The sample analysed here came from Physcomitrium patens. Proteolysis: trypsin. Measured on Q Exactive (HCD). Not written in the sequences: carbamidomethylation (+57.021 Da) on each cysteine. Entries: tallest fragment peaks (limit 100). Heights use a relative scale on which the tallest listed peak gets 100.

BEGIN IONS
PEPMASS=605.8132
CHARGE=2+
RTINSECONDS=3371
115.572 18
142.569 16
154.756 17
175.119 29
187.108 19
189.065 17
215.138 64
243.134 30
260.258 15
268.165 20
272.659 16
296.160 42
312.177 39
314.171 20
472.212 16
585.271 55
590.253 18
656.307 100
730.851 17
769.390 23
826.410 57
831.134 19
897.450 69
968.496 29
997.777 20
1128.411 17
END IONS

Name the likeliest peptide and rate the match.
ELAAGLAGSEHR (firm)

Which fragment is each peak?
656.307  y6
897.450  y9
215.138  a2
826.410  y8
585.271  y5
296.160  b3-H2O
312.177  y2
243.134  b2
968.496  y10
175.119  y1
769.390  y7
314.171  b3

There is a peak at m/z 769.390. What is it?
The ion observed at m/z 769.390 is y7. It represents the last 7 residues (LAGSEHR), charge 1+.

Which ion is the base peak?
m/z 656.307: y6, the last 6 residues (AGSEHR), charge 1+.

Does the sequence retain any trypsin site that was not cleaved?
No.